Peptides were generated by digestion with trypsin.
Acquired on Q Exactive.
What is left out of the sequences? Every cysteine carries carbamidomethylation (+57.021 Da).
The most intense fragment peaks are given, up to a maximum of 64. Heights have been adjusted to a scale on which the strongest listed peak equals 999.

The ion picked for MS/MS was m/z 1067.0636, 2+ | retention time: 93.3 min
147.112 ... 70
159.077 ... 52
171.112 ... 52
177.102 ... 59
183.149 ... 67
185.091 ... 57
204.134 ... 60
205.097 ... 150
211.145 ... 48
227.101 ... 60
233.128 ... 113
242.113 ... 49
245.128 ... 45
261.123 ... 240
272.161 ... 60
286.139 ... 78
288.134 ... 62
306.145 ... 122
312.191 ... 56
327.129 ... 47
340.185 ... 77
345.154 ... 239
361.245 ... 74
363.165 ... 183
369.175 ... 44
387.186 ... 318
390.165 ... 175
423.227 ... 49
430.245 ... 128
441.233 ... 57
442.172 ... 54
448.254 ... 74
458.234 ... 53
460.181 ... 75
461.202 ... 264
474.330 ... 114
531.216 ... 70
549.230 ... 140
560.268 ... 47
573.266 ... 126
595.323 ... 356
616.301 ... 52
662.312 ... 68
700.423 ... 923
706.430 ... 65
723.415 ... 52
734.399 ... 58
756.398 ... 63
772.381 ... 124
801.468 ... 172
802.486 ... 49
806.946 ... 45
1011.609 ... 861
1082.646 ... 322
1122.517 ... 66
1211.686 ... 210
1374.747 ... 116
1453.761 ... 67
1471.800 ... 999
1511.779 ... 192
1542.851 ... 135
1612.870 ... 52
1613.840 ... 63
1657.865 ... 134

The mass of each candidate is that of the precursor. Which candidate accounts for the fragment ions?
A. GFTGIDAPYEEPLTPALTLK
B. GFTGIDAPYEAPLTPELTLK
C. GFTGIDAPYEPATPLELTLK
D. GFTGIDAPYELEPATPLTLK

Answer B: GFTGIDAPYEAPLTPELTLK. b and y ions matched in the spectrum: 13 for A, 17 for B, 13 for C and 13 for D.

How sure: 99%
Labelled peaks: 147.112 y1+ | 159.077 internal TG | 171.112 internal GI | 177.102 a2+ | 183.149 internal PL-CO | 205.097 b2+ | 211.145 internal PL | 227.101 internal PE | 233.128 internal PY-CO | 261.123 internal PY | 272.161 internal TGI | 286.139 internal GID | 288.134 b3-H2O+ | 306.145 b3+ | 312.191 internal PLT | 340.185 internal PEL | 345.154 b4-H2O+ | 361.245 y3+ | 363.165 b4+ | 387.186 internal TGID | 390.165 internal PYE | 441.233 internal LTPE | 458.234 b5-H2O+ | 461.202 internal APYE | 474.330 y4+ | 573.266 b6-H2O+ | 662.312 b7+ | 700.423 y6+ | 801.468 y7+ | 1011.609 y9+ | 1082.646 y10+ | 1122.517 b11+ | 1211.686 y11+ | 1374.747 y12+ | 1471.800 y13+ | 1542.851 y14+ | 1657.865 y15+